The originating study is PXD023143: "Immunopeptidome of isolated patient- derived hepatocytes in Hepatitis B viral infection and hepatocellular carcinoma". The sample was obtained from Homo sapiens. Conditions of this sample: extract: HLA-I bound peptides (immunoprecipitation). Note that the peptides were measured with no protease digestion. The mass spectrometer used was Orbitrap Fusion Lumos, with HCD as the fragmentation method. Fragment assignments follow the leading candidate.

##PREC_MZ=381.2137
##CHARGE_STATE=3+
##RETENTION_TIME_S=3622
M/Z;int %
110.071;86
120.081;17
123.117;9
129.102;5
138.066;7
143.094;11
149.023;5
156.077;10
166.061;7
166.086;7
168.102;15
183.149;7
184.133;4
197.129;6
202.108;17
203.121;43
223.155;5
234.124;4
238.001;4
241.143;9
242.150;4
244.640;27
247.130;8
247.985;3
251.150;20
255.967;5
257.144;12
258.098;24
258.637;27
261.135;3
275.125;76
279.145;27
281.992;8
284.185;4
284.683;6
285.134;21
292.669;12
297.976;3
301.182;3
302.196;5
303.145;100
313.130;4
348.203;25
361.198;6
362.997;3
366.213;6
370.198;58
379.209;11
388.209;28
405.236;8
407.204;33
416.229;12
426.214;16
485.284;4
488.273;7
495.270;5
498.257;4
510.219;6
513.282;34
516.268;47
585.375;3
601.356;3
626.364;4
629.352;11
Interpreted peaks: 166.086 y1; 303.145 y2; 416.229 y3; 513.282 y4; 257.144 y4(2+); 626.364 y5; 275.125 b2; 138.066 b2(2+); 388.209 b3; 516.268 b4; 258.637 b4(2+); 629.352 b5; 285.134 y2-H2O; 495.270 y4-H2O; 370.198 b3-H2O; 498.257 b4-H2O; 247.130 a2; 488.273 a4; 601.356 a5; 223.155 int(HL-CO); 242.150 int(LQ); 251.150 int(HL); 348.203 int(PIH); 379.209 int(HLQ); 110.071 immonium H; 120.081 immonium F
Proposed sequence: HHLQIPIHF
Certainty: 0.99
Mods: none
Molecular formula: C55H80N16O11
Intensity explained: 63%
Bond coverage: 7 of 8
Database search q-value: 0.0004
Protein: Glutathione S-transferase kappa 1 (GSTK1, Q9Y2Q3)
Protein's organism: Homo sapiens
Observed mass: 1140.619 Da